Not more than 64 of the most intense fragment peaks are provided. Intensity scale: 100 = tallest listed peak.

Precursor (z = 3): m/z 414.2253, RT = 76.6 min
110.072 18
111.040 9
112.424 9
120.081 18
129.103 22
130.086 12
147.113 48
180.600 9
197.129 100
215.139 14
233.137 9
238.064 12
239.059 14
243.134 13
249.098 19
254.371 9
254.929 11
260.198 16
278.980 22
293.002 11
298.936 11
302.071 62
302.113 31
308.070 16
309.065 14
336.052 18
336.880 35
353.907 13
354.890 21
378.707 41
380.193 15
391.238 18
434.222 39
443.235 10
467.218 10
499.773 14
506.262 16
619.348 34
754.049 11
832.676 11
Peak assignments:
y1 +K: 147.113
y2 +L: 260.198
y3 +M: 391.238
y4 +D: 506.262
y5 +I: 619.348
y6^2+ +H: 378.707
y8^2+ +LE: 499.773
b2 +EL: 243.134
y1-H2O: 129.103
y1-NH3: 130.086
y7-H2O^2+: 434.222
a2: 215.139
int(LEH): 380.193
immonium H: 110.072
Candidate sequences:
- ELLEHIDMLK [0.99]
Calculated monoisotopic mass: 1239.6533 Da
Error: +0.6 ppm
Bonds covered: 7 of 9
Observed mass: 1239.654 Da

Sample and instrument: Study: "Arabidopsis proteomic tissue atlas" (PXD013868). The sample comes from Arabidopsis thaliana. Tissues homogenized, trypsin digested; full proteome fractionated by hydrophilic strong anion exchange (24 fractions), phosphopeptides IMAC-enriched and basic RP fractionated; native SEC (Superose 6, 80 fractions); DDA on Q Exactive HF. Sample details: strain: Columbia-0; genotype: wild type. Protease used: trypsin. Measured on Q Exactive HF (HCD).